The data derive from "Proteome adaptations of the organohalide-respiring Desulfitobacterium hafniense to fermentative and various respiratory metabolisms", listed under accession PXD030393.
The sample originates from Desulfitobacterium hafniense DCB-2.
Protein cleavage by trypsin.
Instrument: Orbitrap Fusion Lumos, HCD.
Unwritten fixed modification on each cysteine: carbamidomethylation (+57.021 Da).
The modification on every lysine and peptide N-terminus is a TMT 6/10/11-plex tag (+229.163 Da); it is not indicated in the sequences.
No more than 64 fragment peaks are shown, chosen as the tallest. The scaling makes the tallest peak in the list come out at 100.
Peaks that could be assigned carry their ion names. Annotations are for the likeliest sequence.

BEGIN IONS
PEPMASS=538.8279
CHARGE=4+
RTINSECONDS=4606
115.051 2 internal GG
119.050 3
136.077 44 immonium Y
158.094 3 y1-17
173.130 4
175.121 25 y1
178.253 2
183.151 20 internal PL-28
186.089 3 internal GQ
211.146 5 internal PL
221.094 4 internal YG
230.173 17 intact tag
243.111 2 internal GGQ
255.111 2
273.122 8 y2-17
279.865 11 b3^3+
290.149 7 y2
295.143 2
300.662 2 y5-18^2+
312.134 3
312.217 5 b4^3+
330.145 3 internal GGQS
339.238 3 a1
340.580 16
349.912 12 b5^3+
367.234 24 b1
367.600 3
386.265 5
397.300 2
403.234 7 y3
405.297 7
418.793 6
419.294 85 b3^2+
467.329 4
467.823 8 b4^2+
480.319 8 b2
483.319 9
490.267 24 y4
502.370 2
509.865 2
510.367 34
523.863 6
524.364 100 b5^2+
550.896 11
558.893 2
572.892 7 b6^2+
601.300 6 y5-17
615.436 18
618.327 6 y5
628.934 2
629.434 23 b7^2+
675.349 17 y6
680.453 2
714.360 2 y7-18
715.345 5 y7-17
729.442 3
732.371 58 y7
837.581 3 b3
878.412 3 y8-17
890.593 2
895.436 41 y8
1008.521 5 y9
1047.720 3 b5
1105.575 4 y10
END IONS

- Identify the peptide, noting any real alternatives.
  HIKPLPIYGGQSIDR (0.99)

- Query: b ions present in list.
  b1, b2, b3, b4, b5, b6 and b7.

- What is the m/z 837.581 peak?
  m/z 837.581 is due to b3, that is, the first 3 residues (HIK), charge 1+.

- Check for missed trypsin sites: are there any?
  It has none.